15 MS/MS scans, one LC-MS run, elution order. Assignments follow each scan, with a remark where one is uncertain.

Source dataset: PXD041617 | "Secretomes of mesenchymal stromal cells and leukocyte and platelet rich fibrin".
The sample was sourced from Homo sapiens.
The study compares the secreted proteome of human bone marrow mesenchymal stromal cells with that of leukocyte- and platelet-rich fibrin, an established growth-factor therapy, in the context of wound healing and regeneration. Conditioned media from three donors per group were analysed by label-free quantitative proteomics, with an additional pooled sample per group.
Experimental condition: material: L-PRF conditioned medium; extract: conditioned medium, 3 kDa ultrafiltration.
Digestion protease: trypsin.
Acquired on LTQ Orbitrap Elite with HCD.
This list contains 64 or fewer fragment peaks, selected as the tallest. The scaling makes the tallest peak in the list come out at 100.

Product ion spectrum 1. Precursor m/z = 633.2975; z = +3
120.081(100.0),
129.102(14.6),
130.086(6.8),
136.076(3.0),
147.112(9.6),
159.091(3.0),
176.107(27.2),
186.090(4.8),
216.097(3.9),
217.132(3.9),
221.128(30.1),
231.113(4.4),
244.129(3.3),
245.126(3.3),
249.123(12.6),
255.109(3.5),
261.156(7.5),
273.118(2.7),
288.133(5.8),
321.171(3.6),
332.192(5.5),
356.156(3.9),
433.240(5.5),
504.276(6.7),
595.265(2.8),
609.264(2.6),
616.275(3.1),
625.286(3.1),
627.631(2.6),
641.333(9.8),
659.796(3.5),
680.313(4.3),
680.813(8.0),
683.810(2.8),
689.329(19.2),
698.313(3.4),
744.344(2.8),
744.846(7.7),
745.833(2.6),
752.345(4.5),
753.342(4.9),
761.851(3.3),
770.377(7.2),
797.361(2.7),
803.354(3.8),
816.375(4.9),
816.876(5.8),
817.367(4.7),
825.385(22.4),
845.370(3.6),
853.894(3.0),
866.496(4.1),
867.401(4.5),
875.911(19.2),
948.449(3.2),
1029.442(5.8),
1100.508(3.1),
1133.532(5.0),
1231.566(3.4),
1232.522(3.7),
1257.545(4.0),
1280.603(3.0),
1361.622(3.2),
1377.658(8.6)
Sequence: unidentified
Precursor neutral mass: 1896.871 Da

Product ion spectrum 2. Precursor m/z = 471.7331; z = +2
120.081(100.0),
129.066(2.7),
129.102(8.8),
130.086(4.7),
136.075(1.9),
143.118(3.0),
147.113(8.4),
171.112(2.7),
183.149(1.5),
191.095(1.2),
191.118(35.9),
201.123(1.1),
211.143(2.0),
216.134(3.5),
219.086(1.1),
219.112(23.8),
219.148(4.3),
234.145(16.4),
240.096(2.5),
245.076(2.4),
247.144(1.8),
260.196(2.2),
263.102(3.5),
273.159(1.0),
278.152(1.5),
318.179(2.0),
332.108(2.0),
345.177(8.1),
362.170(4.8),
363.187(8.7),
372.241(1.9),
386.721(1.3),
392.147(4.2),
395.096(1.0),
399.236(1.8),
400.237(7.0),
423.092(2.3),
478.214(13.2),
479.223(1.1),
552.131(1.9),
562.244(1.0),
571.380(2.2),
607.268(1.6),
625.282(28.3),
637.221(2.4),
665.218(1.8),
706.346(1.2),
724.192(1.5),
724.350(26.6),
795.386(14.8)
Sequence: FAVFDESK - firm
Theoretical neutral mass: 941.4494 Da; Explained intensity: 88%; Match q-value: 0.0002; Precursor neutral mass: 941.452 Da; Termini: one end was not made by the enzyme
Matched peaks: 147.113 = y1 | 234.145 = y2 | 363.187 = y3 | 478.214 = y4 | 625.282 = y5 | 724.350 = y6 | 795.386 = y7 | 219.112 = b2 | 318.179 = b3 | 129.102 = y1-18 | 130.086 = y1-17 | 216.134 = y2-18 | 345.177 = y3-18 | 607.268 = y5-18 | 706.346 = y6-18 | 191.118 = a2 | 143.118 = internal AV-28 | 171.112 = internal AV | 219.148 = internal VF-28 | 245.076 = internal DE | 247.144 = internal VF | 263.102 = internal FD | 332.108 = internal DES | 362.170 = internal VFD | 392.147 = internal FDE | 120.081 = Imm-F

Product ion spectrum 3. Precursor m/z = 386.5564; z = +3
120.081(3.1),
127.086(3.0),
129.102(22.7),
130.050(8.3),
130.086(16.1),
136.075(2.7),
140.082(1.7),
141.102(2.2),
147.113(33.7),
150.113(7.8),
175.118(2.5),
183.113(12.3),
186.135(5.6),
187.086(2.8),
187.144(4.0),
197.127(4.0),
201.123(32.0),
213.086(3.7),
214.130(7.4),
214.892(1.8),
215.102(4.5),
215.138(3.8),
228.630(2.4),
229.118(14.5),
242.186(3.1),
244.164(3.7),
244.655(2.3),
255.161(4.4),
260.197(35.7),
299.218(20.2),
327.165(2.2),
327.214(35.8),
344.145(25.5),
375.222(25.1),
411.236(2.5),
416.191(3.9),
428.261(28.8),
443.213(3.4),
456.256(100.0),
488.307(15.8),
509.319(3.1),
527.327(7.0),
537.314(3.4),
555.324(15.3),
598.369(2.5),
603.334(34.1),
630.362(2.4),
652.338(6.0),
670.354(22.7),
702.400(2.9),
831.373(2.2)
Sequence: [Carbamidomethyl]-RLEVDIDIK - good
Theoretical neutral mass: 1156.6452 Da; Explained intensity: 86%; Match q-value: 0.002; Precursor neutral mass: 1156.647 Da
Matched peaks: 147.113 = y1 | 260.197 = y2 | 375.222 = y3 | 488.307 = y4 | 244.655 = y4^2 | 603.334 = y5 | 702.400 = y6 | 214.130 = b1 | 327.214 = b2 | 456.256 = b3 | 228.630 = b3^2 | 555.324 = b4 | 670.354 = b5 | 129.102 = y1-18 | 130.086 = y1-17 | 242.186 = y2-18 | 537.314 = b4-18 | 652.338 = b5-18 | 327.165 = b5-17^2 | 186.135 = a1 | 299.218 = a2 | 428.261 = a3 | 527.327 = a4 | 201.123 = internal EV-28 | 215.102 = internal VD | 229.118 = internal EV | 344.145 = internal EVD | 443.213 = internal VDID

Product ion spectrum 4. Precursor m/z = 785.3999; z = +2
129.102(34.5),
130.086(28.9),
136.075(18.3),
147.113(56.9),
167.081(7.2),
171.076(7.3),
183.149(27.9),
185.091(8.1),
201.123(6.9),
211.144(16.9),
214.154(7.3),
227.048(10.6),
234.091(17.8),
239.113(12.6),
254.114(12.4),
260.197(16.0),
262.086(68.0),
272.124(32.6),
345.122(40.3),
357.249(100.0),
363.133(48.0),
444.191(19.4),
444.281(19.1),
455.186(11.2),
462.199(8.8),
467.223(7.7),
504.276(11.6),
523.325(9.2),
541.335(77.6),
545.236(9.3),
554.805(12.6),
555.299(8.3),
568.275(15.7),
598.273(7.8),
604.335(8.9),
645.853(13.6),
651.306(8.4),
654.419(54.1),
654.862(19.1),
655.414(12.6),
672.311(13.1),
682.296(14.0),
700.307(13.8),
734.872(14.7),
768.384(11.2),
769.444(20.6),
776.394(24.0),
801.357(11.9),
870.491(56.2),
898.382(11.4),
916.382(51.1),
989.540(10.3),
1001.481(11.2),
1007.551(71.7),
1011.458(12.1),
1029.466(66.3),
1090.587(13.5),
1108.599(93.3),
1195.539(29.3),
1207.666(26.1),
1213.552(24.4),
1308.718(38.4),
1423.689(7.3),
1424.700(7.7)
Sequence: TC[Carbamidomethyl]TVTHTDLPSPLK - firm
Theoretical neutral mass: 1568.7868 Da; Explained intensity: 89%; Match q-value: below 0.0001; Precursor neutral mass: 1568.785 Da; Termini: one end was not made by the enzyme
Matched peaks: 147.113 = y1 | 260.197 = y2 | 357.249 = y3 | 444.281 = y4 | 541.335 = y5 | 654.419 = y6 | 769.444 = y7 | 870.491 = y8 | 1007.551 = y9 | 504.276 = y9^2 | 1108.599 = y10 | 554.805 = y10^2 | 1207.666 = y11 | 604.335 = y11^2 | 1308.718 = y12 | 654.862 = y12^2 | 734.872 = y13^2 | 262.086 = b2 | 363.133 = b3 | 462.199 = b4 | 700.307 = b6 | 801.357 = b7 | 916.382 = b8 | 1029.466 = b9 | 1213.552 = b11 | 1423.689 = b13 | 129.102 = y1-18 | 130.086 = y1-17 | 523.325 = y5-18 | 989.540 = y9-18 | 1090.587 = y10-18 | 645.853 = y12-18^2 | 345.122 = b3-18 | 444.191 = b4-18 | 545.236 = b5-18 | 682.296 = b6-18 | 1011.458 = b9-18 | 1195.539 = b11-18 | 598.273 = b11-18^2 | 234.091 = a2 | 672.311 = a6 | 776.394 = prec-18^2 | 167.081 = internal PS-18 | 183.149 = internal LP-28 | 185.091 = internal PS | 201.123 = internal TV | 211.144 = internal LP | 239.113 = internal TH | 455.186 = internal THTD | 467.223 = internal HTDL | 1424.700 = b13+i

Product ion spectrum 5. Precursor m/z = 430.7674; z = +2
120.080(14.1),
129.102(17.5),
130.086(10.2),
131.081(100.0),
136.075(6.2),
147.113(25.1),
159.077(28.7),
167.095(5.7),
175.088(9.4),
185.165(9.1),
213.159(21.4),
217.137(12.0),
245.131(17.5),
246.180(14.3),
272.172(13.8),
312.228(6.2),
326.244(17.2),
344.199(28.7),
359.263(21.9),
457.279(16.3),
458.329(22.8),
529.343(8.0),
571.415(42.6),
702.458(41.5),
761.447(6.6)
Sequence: SAMLVLVK - firm
Theoretical neutral mass: 859.5201 Da; Explained intensity: 88%; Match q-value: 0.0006; Precursor neutral mass: 859.520 Da; Termini: one end was not made by the enzyme
Matched peaks: 147.113 = y1 | 246.180 = y2 | 359.263 = y3 | 458.329 = y4 | 571.415 = y5 | 702.458 = y6 | 159.077 = b2 | 129.102 = y1-18 | 130.086 = y1-17 | 131.081 = a2 | 185.165 = internal LV-28 | 213.159 = internal LV | 217.137 = internal ML-28 | 245.131 = internal ML | 312.228 = internal VLV | 326.244 = internal LVL | 344.199 = internal MLV | 457.279 = internal MLVL

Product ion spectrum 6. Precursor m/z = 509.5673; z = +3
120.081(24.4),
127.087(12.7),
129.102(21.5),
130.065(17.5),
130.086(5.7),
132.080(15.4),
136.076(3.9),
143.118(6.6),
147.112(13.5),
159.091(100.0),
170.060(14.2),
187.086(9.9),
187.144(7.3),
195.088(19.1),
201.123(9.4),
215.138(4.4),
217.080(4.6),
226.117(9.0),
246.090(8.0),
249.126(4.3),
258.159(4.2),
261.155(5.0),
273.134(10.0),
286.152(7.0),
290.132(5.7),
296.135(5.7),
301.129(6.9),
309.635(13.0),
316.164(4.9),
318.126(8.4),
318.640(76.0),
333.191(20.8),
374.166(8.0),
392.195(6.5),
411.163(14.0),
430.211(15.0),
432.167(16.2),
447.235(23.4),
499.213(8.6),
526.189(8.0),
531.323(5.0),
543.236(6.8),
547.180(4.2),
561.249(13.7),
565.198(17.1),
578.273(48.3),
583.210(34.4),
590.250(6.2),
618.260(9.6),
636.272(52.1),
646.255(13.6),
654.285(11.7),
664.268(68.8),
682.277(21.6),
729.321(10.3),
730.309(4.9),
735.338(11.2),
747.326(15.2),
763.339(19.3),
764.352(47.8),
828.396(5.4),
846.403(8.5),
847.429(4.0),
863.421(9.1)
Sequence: no confident match
Precursor neutral mass: 1525.680 Da

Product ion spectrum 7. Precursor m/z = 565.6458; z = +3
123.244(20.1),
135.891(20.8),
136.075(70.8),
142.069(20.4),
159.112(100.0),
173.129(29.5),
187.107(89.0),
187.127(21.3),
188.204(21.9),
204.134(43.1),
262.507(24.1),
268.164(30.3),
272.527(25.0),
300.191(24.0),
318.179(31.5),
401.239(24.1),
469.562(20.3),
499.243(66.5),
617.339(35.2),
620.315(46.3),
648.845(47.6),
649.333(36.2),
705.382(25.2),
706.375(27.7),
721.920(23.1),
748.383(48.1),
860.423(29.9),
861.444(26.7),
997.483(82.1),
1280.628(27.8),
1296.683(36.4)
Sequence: VSVLTVVHQDWLNGK - firm
Theoretical neutral mass: 1693.9152 Da; Explained intensity: 57%; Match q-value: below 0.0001; Precursor neutral mass: 1693.916 Da; Termini: one end was not made by the enzyme
Matched peaks: 204.134 = y2 | 318.179 = y3 | 617.339 = y5 | 860.423 = y7 | 997.483 = y8 | 499.243 = y8^2 | 1296.683 = y11 | 648.845 = y11^2 | 705.382 = y12^2 | 187.107 = b2 | 268.164 = b3-18 | 159.112 = a2 | 300.191 = internal SVL | 401.239 = internal SVLT

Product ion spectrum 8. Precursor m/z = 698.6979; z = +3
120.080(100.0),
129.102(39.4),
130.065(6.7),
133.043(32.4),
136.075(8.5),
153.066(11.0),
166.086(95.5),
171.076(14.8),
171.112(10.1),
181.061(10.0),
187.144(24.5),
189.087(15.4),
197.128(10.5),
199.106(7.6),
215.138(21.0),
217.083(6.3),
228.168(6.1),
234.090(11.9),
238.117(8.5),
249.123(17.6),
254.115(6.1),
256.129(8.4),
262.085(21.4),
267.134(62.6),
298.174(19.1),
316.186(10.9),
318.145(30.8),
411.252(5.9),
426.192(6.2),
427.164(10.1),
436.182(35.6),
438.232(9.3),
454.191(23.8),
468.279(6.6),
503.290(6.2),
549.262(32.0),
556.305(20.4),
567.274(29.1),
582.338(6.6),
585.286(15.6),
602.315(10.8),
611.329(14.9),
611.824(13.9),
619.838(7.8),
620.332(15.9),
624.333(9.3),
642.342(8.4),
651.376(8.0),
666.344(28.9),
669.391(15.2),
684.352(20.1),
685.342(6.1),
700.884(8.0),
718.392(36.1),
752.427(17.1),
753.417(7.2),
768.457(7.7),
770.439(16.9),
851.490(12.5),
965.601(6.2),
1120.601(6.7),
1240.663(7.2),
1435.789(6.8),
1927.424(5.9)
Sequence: ESGPTLVKPTQTLTLTC[Carbamidomethyl]TF - good
Theoretical neutral mass: 2093.0715 Da; Explained intensity: 64%; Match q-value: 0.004; Precursor neutral mass: 2093.072 Da; Termini: one end was not made by the enzyme
Matched peaks: 166.086 = y1 | 267.134 = y2 | 427.164 = y3 | 217.083 = b2 | 585.286 = b6 | 684.352 = b7 | 620.332 = b12^2 | 249.123 = y2-18 | 454.191 = b5-18 | 567.274 = b6-18 | 666.344 = b7-18 | 1120.601 = b11-18 | 611.329 = b12-18^2 | 611.824 = b12-17^2 | 1435.789 = b14-18 | 718.392 = b14-18^2 | 189.087 = a2 | 171.112 = internal PT-28 | 187.144 = internal TL-28 | 197.128 = internal TL-18 | 199.106 = internal PT | 215.138 = internal TL | 228.168 = internal VK | 234.090 = internal TC[Carbamidomethyl]-28 | 238.117 = internal GPT-18 | 256.129 = internal GPT | 262.085 = internal TC[Carbamidomethyl] | 298.174 = internal TLT-18 | 316.186 = internal TLT | 642.342 = internal PTQTLT | 120.080 = Imm-F | 133.043 = Imm-C(cam)

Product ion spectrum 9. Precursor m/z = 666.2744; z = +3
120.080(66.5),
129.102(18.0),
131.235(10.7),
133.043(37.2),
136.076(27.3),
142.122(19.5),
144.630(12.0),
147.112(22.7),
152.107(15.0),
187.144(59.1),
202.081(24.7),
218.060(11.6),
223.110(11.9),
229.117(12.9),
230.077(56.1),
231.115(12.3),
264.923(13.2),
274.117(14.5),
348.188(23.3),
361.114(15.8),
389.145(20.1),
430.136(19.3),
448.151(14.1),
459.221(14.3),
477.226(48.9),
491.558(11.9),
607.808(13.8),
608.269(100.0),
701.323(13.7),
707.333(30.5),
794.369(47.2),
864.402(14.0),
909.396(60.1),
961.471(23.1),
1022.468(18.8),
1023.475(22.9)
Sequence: NDMSYFGC[Carbamidomethyl]LDSVMENSK - firm
Theoretical neutral mass: 1995.8012 Da; Explained intensity: 76%; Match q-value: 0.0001; Precursor neutral mass: 1995.801 Da; Termini: one end was not made by the enzyme
Matched peaks: 147.112 = y1 | 348.188 = y3 | 477.226 = y4 | 608.269 = y5 | 707.333 = y6 | 794.369 = y7 | 909.396 = y8 | 1022.468 = y9 | 230.077 = b2 | 361.114 = b3 | 448.151 = b4 | 129.102 = y1-18 | 459.221 = y4-18 | 430.136 = b4-18 | 202.081 = a2 | 218.060 = internal GC[Carbamidomethyl] | 229.117 = internal LD | 231.115 = internal VM | 389.145 = internal C[Carbamidomethyl]LD | 120.080 = Imm-F | 133.043 = Imm-C(cam) | 136.076 = Imm-Y | 1023.475 = y9+i

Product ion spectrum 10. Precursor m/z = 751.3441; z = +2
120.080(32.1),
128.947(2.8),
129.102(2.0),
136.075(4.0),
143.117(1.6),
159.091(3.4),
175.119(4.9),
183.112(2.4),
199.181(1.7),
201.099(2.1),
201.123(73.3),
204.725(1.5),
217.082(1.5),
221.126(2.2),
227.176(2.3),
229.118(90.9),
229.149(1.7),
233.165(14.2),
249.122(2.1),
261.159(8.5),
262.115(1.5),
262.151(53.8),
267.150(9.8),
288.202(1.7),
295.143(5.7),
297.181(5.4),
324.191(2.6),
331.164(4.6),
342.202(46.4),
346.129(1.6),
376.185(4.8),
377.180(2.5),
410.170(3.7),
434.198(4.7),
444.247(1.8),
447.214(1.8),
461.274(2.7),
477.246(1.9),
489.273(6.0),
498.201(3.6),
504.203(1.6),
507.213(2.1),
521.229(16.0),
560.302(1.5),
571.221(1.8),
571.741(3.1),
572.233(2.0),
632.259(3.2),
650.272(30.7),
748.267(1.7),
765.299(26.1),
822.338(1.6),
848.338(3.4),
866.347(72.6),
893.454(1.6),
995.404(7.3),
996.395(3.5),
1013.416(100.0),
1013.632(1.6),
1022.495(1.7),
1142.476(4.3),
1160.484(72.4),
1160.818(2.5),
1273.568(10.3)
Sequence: DLLFFTDESGDSR - firm
Theoretical neutral mass: 1500.6733 Da; Explained intensity: 92%; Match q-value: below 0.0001; Precursor neutral mass: 1500.674 Da; Termini: one end was not made by the enzyme
Matched peaks: 175.119 = y1 | 262.151 = y2 | 377.180 = y3 | 434.198 = y4 | 521.229 = y5 | 650.272 = y6 | 765.299 = y7 | 866.347 = y8 | 1013.416 = y9 | 507.213 = y9^2 | 1160.484 = y10 | 1273.568 = y11 | 229.118 = b2 | 342.202 = b3 | 489.273 = b4 | 504.203 = y5-17 | 632.259 = y6-18 | 748.267 = y7-17 | 848.338 = y8-18 | 995.404 = y9-18 | 996.395 = y9-17 | 498.201 = y9-18^2 | 1142.476 = y10-18 | 571.741 = y10-18^2 | 572.233 = y10-17^2 | 324.191 = b3-18 | 201.123 = a2 | 461.274 = a4 | 199.181 = internal LL-28 | 217.082 = internal TD | 221.126 = internal FT-28 | 227.176 = internal LL | 233.165 = internal LF-28 | 249.122 = internal FT | 261.159 = internal LF | 267.150 = internal FF-28 | 295.143 = internal FF | 120.080 = Imm-F

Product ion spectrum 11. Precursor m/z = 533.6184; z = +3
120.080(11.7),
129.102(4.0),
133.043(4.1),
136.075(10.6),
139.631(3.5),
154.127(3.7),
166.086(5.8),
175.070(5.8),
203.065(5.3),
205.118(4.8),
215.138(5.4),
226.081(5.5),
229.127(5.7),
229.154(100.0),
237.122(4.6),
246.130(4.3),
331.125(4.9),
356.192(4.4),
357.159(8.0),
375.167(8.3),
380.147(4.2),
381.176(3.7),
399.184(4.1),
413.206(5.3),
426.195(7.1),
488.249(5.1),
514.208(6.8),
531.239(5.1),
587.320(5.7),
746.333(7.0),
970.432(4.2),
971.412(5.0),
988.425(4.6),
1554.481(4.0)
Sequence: QDSLSSQNQLGVLPL - good
Theoretical neutral mass: 1597.8312 Da; Explained intensity: 57%; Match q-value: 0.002; Precursor neutral mass: 1597.833 Da; Termini: one end was not made by the enzyme
Matched peaks: 229.154 = y2 | 331.125 = b3 | 531.239 = b5 | 746.333 = b7 | 988.425 = b9 | 226.081 = b2-18 | 426.195 = b4-18 | 514.208 = b5-17 | 971.412 = b9-17 | 175.070 = internal SS | 203.065 = internal DS | 356.192 = internal NQL

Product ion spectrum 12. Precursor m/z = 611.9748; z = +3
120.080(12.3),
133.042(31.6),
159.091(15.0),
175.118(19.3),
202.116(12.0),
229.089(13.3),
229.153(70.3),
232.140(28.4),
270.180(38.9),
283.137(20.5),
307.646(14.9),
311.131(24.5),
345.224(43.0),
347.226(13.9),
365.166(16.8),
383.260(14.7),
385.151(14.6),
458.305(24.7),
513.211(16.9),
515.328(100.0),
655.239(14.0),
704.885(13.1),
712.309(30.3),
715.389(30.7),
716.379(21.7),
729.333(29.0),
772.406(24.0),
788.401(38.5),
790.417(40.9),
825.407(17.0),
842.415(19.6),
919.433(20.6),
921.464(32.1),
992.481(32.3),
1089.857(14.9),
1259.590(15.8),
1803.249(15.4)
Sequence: LGNGVQC[Carbamidomethyl]LAMGW[Dioxidation]GLLGR - good
Theoretical neutral mass: 1832.9026 Da; Explained intensity: 43%; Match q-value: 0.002; Precursor neutral mass: 1832.903 Da
Matched peaks: 175.118 = y1 | 232.140 = y2 | 345.224 = y3 | 458.305 = y4 | 515.328 = y5 | 790.417 = y7 | 921.464 = y8 | 729.333 = b7 | 842.415 = b8 | 712.309 = b7-17 | 133.042 = Imm-C(cam) | 159.091 = Imm-W

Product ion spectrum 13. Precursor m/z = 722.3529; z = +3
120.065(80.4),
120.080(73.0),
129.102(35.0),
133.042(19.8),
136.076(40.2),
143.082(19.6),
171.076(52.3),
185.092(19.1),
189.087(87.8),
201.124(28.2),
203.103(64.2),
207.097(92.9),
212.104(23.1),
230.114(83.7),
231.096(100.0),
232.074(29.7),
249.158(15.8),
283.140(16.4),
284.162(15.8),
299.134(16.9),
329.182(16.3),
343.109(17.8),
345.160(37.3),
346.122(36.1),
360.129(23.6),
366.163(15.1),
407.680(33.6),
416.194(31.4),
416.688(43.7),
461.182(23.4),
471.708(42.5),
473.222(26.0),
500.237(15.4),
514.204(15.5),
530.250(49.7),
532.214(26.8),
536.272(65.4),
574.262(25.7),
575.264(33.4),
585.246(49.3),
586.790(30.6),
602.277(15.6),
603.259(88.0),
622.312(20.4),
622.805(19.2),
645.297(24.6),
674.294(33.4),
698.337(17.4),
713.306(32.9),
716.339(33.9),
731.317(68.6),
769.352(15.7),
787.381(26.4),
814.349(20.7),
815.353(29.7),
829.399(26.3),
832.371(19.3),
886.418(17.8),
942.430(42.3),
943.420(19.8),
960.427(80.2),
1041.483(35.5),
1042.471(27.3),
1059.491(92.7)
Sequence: TEDSGLQTQVIAAATQC[Carbamidomethyl]ALST - good
Theoretical neutral mass: 2164.0318 Da; Explained intensity: 56%; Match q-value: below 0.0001; Precursor neutral mass: 2164.037 Da; Termini: one end was not made by the enzyme
Matched peaks: 120.065 = y1 | 207.097 = y2 | 231.096 = b2 | 346.122 = b3 | 603.259 = b6 | 731.317 = b7 | 832.371 = b8 | 960.427 = b9 | 1059.491 = b10 | 189.087 = y2-18 | 585.246 = b6-18 | 713.306 = b7-18 | 814.349 = b8-18 | 1041.483 = b10-18 | 1042.471 = b10-17 | 203.103 = a2 | 575.264 = a6 | 716.339 = prec-18^3 | 143.082 = internal AA | 201.124 = internal LS | 212.104 = internal QT-18 | 230.114 = internal QT | 232.074 = internal C[Carbamidomethyl]A | 329.182 = internal TQV | 345.160 = internal C[Carbamidomethyl]AL | 461.182 = internal ATQC[Carbamidomethyl] | 133.042 = Imm-C(cam)

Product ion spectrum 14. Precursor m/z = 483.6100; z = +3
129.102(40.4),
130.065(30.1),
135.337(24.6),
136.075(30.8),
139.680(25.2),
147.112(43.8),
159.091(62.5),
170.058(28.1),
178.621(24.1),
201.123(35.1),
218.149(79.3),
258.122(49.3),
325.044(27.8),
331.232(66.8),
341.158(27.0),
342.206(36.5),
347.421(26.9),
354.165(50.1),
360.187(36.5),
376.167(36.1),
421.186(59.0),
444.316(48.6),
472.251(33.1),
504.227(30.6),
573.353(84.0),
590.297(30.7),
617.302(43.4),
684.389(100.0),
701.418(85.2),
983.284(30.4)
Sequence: WAYLTIQELLAK - firm
Theoretical neutral mass: 1447.8075 Da; Explained intensity: 65%; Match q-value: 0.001; Precursor neutral mass: 1447.808 Da; Termini: one end was not made by the enzyme
Matched peaks: 147.112 = y1 | 218.149 = y2 | 331.232 = y3 | 444.316 = y4 | 573.353 = y5 | 701.418 = y6 | 258.122 = b2 | 421.186 = b3 | 129.102 = y1-18 | 201.123 = y2-17 | 684.389 = y6-17 | 342.206 = y6-18^2 | 617.302 = b5-18 | 136.075 = Imm-Y | 159.091 = Imm-W

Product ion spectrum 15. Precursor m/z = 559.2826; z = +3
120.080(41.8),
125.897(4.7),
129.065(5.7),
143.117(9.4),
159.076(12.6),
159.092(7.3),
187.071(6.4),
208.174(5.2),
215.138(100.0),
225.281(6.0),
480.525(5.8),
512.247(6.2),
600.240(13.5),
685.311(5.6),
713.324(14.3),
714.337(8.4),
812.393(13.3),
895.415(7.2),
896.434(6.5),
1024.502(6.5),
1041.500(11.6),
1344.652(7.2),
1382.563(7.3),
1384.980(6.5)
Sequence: DAFEHIVTQFSSVPV - good
Theoretical neutral mass: 1674.8253 Da; Explained intensity: 69%; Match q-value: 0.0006; Precursor neutral mass: 1674.826 Da; Termini: one end was not made by the enzyme
Matched peaks: 215.138 = y2 | 187.071 = b2 | 600.240 = b5 | 713.324 = b6 | 812.393 = b7 | 1041.500 = b9 | 512.247 = b9-18^2 | 159.076 = a2 | 120.080 = Imm-F